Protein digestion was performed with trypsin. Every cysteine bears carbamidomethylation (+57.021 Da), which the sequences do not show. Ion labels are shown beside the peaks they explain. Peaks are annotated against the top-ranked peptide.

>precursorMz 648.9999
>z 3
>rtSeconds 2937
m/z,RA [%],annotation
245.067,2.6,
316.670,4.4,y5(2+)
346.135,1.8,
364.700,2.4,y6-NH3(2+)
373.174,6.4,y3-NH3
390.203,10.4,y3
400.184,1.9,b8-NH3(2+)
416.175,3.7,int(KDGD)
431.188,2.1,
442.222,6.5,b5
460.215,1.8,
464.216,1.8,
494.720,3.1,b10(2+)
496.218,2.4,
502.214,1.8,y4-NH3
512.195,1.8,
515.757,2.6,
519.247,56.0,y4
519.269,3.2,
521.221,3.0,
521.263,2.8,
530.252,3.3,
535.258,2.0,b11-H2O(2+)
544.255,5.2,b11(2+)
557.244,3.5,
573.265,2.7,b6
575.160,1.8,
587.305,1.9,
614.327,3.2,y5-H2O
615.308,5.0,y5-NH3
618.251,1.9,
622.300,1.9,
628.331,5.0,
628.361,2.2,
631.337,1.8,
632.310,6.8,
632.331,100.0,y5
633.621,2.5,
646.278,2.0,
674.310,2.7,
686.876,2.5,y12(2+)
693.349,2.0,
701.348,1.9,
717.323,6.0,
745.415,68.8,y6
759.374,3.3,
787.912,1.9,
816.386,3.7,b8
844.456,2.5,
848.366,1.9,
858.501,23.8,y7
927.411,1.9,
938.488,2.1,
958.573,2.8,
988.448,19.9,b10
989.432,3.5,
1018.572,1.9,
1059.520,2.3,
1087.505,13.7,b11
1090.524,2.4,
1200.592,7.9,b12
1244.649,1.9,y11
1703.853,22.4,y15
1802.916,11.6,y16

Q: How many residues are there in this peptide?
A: It contains 18 residues.

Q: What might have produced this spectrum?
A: AAVAEMKDGDVILLENTR
Certainty: very strong

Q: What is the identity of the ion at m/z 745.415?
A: m/z 745.415 represents y6, namely the last 6 residues (LLENTR), charge 1+.

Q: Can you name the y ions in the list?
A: y3, y4, y5, y6, y7, y11, y12, y15 and y16.

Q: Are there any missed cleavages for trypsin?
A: Missed sites: 1, after K7.

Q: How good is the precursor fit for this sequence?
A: With a calculated m/z of 649.0068, the error comes to -10.7 ppm.